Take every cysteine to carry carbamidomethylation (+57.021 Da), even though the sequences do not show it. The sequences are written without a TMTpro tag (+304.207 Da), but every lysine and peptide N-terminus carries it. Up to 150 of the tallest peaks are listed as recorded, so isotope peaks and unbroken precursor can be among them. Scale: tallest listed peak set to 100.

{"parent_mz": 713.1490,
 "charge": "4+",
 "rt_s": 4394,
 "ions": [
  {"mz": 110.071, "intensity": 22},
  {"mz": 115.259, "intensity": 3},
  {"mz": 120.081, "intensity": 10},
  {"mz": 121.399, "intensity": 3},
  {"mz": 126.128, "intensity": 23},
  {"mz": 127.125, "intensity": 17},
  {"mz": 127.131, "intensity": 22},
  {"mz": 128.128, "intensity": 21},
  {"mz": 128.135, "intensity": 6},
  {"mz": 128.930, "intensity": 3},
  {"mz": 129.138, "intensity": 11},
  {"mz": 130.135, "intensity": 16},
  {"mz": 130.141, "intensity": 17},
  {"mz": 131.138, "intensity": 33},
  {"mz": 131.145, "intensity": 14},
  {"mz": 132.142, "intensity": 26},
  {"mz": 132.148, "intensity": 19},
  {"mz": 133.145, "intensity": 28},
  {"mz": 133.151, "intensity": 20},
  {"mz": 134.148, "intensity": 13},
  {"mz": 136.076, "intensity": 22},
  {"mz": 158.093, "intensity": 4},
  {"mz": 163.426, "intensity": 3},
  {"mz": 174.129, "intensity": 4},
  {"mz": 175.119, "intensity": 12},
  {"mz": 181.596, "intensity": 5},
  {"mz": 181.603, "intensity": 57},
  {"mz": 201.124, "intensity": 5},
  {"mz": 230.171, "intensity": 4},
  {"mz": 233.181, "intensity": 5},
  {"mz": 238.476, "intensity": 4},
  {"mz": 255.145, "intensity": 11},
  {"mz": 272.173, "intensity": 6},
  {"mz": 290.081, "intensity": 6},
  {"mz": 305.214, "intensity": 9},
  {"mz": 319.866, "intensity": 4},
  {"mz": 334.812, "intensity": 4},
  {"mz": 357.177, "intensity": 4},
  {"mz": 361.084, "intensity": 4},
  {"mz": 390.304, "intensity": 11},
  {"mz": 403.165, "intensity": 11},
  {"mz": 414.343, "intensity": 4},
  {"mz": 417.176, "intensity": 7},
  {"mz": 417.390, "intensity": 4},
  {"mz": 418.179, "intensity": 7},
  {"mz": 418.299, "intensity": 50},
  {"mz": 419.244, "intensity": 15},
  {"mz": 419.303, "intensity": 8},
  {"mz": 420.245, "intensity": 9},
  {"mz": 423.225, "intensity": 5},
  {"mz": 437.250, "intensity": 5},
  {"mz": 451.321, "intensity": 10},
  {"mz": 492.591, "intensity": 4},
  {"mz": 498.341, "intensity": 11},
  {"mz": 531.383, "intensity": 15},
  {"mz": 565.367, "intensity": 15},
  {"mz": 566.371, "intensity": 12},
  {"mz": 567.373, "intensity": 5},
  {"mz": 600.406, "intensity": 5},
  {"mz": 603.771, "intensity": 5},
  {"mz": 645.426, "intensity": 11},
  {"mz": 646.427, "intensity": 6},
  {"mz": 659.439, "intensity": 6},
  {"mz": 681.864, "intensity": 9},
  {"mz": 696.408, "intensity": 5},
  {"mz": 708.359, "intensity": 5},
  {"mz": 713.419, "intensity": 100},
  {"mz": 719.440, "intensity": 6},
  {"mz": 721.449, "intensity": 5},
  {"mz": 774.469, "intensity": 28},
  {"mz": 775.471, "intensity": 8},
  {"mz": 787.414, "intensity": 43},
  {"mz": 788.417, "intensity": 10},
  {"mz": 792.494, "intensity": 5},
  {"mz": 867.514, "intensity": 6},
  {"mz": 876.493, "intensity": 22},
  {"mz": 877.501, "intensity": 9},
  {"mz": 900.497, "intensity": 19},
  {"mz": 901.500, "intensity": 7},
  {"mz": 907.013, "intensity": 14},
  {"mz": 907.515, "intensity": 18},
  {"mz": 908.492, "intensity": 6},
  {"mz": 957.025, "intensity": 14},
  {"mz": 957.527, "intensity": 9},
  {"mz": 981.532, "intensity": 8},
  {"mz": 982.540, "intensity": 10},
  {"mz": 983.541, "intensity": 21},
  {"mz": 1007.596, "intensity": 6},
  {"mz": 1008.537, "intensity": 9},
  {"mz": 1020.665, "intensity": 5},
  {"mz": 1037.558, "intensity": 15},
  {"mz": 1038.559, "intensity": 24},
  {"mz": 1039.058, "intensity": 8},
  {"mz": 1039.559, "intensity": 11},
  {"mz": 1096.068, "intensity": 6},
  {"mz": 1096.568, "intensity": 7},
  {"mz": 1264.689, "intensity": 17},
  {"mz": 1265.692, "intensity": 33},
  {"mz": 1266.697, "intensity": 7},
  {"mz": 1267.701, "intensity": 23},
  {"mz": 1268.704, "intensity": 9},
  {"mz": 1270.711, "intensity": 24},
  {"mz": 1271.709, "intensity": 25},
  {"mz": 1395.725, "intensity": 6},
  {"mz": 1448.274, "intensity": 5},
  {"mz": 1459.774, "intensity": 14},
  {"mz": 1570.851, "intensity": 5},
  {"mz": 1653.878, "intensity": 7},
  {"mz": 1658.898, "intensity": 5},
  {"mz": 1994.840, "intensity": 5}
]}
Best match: ILQDYPSLRPPIDHLCELLPR
Posterior probability: 99%
Modified residues: only the fixed ones | Backbone bonds with an ion: 14 of 20 | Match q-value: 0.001 | Protein match: NADPH--cytochrome P450 reductase (Por, P37040) | Location: 430-450 | Species: Mus musculus
Peak assignments: immonium H at 110.071, reporter at 126.128, reporter at 127.125, reporter at 127.131, reporter at 128.128, reporter at 128.135, reporter at 129.138, reporter at 130.135, reporter at 130.141, reporter at 131.138, reporter at 131.145, reporter at 132.142, reporter at 132.148, reporter at 133.145, reporter at 133.151, reporter at 134.148, immonium Y at 136.076, y1-NH3 at 158.093, y1 at 175.119, SL internal at 201.124, y2-NH3 at 255.145, y2 at 272.173, CE internal at 290.081, intact tag at 305.214, LQD internal at 357.177, a1 at 390.304, LCE internal at 403.165, b1 at 418.299, b1 13C at 419.303, PPID internal at 423.225, y4 at 498.341, b2 at 531.383, b3 at 659.439, y11++ at 681.864, b4 at 774.469, b4 13C at 775.471, y6 at 787.414, y6 13C at 788.417, y7 at 900.497, y7 13C at 901.500, b13++ at 907.013, b13++ 13C at 907.515, y15++ at 908.492, y16++ at 957.025, y16++ 13C at 957.527, y8 at 1037.558, y17++ at 1038.559, y17++ 13C at 1039.058, y17++ 13C2 at 1039.559, y18++ at 1096.068, y18++ 13C at 1096.568, y12 at 1459.774

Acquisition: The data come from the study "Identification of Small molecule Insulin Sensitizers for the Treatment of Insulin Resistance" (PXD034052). Sample species: Mus musculus. Reduction, alkylation, SP3 cleanup, trypsin/Lys-C digestion, TMTpro-16plex labelling, pooling, basic pH reverse-phase fractionation (24 fractions, 12 analysed), stage-tip desalting, LC-MS/MS on Orbitrap Eclipse. Conditions of this sample: multiplex: pooled TMTpro-16plex channels of mixed experimental conditions. Digest: trypsin. MS instrument: Orbitrap Eclipse | fragmentation: HCD.